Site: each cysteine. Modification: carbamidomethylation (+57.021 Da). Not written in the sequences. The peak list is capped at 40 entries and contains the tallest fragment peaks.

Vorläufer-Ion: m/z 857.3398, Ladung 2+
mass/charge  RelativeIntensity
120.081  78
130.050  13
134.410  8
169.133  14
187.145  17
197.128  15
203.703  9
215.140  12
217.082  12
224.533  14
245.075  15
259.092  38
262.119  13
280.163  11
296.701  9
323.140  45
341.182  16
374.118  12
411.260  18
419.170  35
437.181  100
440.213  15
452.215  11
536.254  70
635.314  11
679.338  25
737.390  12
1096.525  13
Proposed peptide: [Formyl]-FFNVVNDEAEEDEE
Assignment confidence: 40%
Measured neutral mass: 1712.665 Da
Fragment ions: 120.081 F immonium, 130.050 y1-H2O, 217.082 int. DE-CO, 245.075 int. DE, 259.092 y2-H2O, 262.119 int. FN, 323.140 b2, 374.118 y3-H2O, 419.170 b3-H2O, 437.181 b3, 536.254 b4, 635.314 b5

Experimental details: Biological source: Sordaria macrospora. Recorded for this sample: material: mycelium; medium: biomalt maize medium (BMM), liquid; time: 3 days growth; extract: anti-TagRFP-T pulldown, in-gel tryptic digest. The proteins underwent trypsin digestion. Source instrument: Q Exactive HF. Fragment peaks have been charge-reduced to 1+ wherever their charge could be determined.